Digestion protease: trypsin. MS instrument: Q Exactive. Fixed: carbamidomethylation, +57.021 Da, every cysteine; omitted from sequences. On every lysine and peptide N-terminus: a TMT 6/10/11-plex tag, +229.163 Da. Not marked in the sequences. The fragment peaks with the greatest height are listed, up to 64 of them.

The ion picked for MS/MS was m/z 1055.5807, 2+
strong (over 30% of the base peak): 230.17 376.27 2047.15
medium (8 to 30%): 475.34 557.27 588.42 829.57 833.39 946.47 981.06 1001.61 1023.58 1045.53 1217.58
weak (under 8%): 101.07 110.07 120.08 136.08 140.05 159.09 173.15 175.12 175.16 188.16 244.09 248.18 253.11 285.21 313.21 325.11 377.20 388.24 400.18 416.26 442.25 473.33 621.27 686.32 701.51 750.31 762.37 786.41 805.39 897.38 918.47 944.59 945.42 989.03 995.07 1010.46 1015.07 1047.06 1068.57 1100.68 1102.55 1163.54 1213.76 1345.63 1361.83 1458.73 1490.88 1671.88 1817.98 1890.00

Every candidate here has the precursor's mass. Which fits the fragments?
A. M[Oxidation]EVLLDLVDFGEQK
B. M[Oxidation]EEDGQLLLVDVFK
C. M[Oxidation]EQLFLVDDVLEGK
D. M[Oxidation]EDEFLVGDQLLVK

M[Oxidation]EDEFLVGDQLLVK (D). For the b and y ions, the match counts are 2 for A, 3 for B, 2 for C and 14 for D.

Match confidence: 99%
Assigned peaks: 230.17 is tag ion, 376.27 is y1, 557.27 is b3-CH4SO, 475.34 is y2, 946.47 is b6-CH4SO, 588.42 is y3, 1001.61 is y7, 1023.58 is prec-CH4SO++, 833.39 is b5-CH4SO, 829.57 is y5, 1045.53 is b7-CH4SO, 1217.58 is b9-CH4SO, 686.32 is b4-CH4SO, 1010.46 is b6, 120.08 is imm. F, 1100.68 is y8, 897.38 is b5, 1213.76 is y9, 701.51 is y4, 621.27 is b3, 377.20 is b1, 750.31 is b4, 442.25 is b2-CH4SO, 101.07 is imm. Q, 1458.73 is b11-CH4SO, 1102.55 is b8-CH4SO, 944.59 is y6, 400.18 is VGDQ internal, 1047.06 is prec-NH3++